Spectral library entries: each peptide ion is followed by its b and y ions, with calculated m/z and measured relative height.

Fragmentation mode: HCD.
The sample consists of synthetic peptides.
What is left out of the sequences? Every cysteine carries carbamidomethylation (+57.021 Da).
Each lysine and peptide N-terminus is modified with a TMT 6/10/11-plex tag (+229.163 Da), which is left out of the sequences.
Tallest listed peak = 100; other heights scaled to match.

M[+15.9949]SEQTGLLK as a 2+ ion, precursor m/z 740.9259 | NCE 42
376.28 : 100 [y1]
489.36 : 47 [y2]
659.47 : 43 [y4]
760.51 : 25 [y5]
1017.61 : 13 [y7]
377.21 : 11 [b1]
602.44 : 10 [y3]
888.57 : 10 [y6]
1104.65 : 10 [y8]
593.28 : 4 [b3]
464.24 : 2 [b2]
721.34 : 2 [b4]
879.41 : 2 [b6]

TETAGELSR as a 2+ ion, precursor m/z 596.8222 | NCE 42
175.12 : 100 [y1]
818.41 : 86 [b6]
689.37 : 50 [b5]
632.34 : 35 [y6]
561.31 : 34 [b3]
375.24 : 33 [y3]
460.26 : 24 [b2]
733.38 : 23 [y7]
331.22 : 18 [b1]
862.43 : 18 [y8]
931.49 : 14 [b7]
262.15 : 9 [y2]

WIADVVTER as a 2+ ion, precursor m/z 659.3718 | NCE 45
175.12 : 100 [y1]
715.40 : 87 [b4]
603.35 : 54 [y5]
416.25 : 43 [b1]
529.33 : 19 [b2]
814.47 : 16 [b5]
600.37 : 11 [b3]
304.16 : 10 [y2]
405.21 : 10 [y3]
902.49 : 7 [y8]
504.28 : 6 [y4]
789.41 : 6 [y7]
718.37 : 5 [y6]
913.53 : 2 [b6]

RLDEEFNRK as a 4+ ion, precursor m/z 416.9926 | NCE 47
307.69 : 100 [b3++]
376.28 : 34 [y1]
193.64 : 25 [b1++]
372.22 : 21 [b4++]
436.74 : 19 [b5++]
386.27 : 8 [b1]
397.25 : 7 [y4++]
614.38 : 6 [b3]
461.77 : 4 [y5++]
499.36 : 4 [b2]
743.42 : 4 [b4]
872.47 : 4 [b5]
323.71 : 3 [y3++]
567.29 : 3 [b7++]
250.18 : 2 [b2++]
266.69 : 2 [y2++]
526.29 : 2 [y6++]
583.80 : 2 [y7++]

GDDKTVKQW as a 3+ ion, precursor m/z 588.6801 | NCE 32
624.40 : 100 [y6++]
517.25 : 64 [b3]
681.91 : 44 [y7++]
402.22 : 33 [b2]
537.81 : 17 [b6++]
690.41 : 17 [y3]
437.76 : 8 [b4++]
488.28 : 8 [b5++]
716.44 : 8 [b7++]
789.48 : 8 [y4]
890.53 : 8 [y5]
739.42 : 6 [y8++]
1074.62 : 6 [b6]

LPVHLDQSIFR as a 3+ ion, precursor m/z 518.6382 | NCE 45
343.25 : 100 [b1]
539.38 : 95 [b3]
440.31 : 36 [b2]
175.12 : 26 [y1]
650.36 : 26 [y5]
765.39 : 18 [y6]
878.47 : 14 [y7]
338.72 : 9 [b4++]
452.78 : 7 [b6++]
522.30 : 6 [y4]
322.19 : 5 [y2]
435.27 : 5 [y3]
676.43 : 5 [b4]
508.27 : 3 [y8++]
1015.53 : 3 [y8]
560.32 : 2 [b8++]

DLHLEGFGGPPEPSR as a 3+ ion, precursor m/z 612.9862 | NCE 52
345.20 : 100 [b1]
458.28 : 55 [b2]
359.20 : 20 [y3]
298.17 : 16 [b3++]
175.12 : 14 [y1]
595.34 : 13 [b3]
585.30 : 5 [y5]
262.15 : 2 [y2]
354.72 : 2 [b4++]
796.39 : 2 [y8]
419.24 : 1 [b5++]
447.75 : 1 [b6++]
488.25 : 1 [y4]
682.35 : 1 [y6]

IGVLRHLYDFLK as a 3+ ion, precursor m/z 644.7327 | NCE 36
648.88 : 100 [b9++]
636.43 : 71 [y3]
376.28 : 45 [y1]
914.52 : 31 [y5]
795.47 : 22 [y11++]
489.36 : 17 [y2]
384.77 : 15 [b5++]
499.34 : 14 [b3]
343.25 : 13 [b1]
778.96 : 12 [b11++]
1027.60 : 12 [y6]
722.42 : 11 [b10++]
1164.66 : 10 [y7]
453.30 : 8 [b6++]
612.43 : 8 [b4]
509.84 : 7 [b7++]
400.28 : 6 [b2]
717.43 : 5 [y9++]
1296.76 : 5 [b9]
591.37 : 3 [b8++]

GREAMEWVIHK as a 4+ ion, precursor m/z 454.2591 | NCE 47
376.28 : 100 [y1]
452.23 : 98 [b6++]
513.33 : 39 [y2]
257.17 : 34 [y2++]
387.71 : 25 [b5++]
903.46 : 18 [b6]
322.19 : 16 [b4++]
545.27 : 15 [b7++]
286.67 : 12 [b3++]
222.15 : 8 [b2++]
774.41 : 4 [b5]
443.29 : 3 [b2]
643.37 : 3 [b4]
287.19 : 2 [b1]
572.34 : 2 [b3]
1089.53 : 2 [b7]
313.71 : 1 [y3++]
594.81 : 1 [b8++]

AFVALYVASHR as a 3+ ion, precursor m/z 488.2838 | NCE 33
618.38 : 100 [b4]
470.25 : 88 [y4]
731.47 : 66 [b5]
569.32 : 64 [y5]
547.34 : 40 [b3]
399.21 : 26 [y3]
175.12 : 19 [y1]
448.28 : 19 [b2]
894.53 : 16 [b6]
285.16 : 8 [y5++]
366.69 : 8 [y6++]
845.46 : 6 [y7]
312.18 : 5 [y2]
235.63 : 4 [y4++]
301.21 : 4 [b1]
423.24 : 2 [y7++]
916.50 : 2 [y8]
156.59 : 1 [y2++]
200.11 : 1 [y3++]
993.60 : 1 [b7]

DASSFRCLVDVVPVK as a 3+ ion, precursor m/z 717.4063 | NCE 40
690.84 : 100 [b10++]
572.40 : 81 [y3]
376.28 : 41 [y1]
740.38 : 17 [b11++]
1380.68 : 16 [b10]
345.20 : 12 [b1]
671.47 : 11 [y4]
789.91 : 11 [b12++]
447.24 : 10 [b6++]
475.34 : 10 [y2]
590.30 : 10 [b4]
770.53 : 9 [y5]
737.37 : 7 [b5]
903.51 : 7 [y14++]
286.70 : 6 [y3++]
503.27 : 5 [b3]
583.79 : 5 [b8++]
633.33 : 5 [b9++]
885.56 : 5 [y6]
1479.75 : 5 [b11]
1578.81 : 4 [b12]
527.25 : 3 [b7++]
416.23 : 2 [b2]
838.44 : 2 [b13++]
893.47 : 2 [b6]
984.63 : 2 [y7]
707.43 : 1 [y10++]
887.97 : 1 [b14++]
1265.65 : 1 [b9]

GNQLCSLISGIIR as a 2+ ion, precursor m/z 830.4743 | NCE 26
175.12 : 100 [y1]
1115.61 : 63 [b8]
1485.83 : 52 [b12]
1018.57 : 50 [y9]
1002.52 : 41 [b7]
642.38 : 39 [b4]
529.29 : 38 [b3]
1373.76 : 34 [y12]
1259.71 : 33 [y11]
1372.75 : 28 [b11]
1131.66 : 26 [y10]
658.42 : 24 [y6]
401.23 : 18 [b2]
858.54 : 18 [y8]
287.19 : 17 [b1]
1202.64 : 15 [b9]
458.31 : 12 [y4]
288.20 : 9 [y2]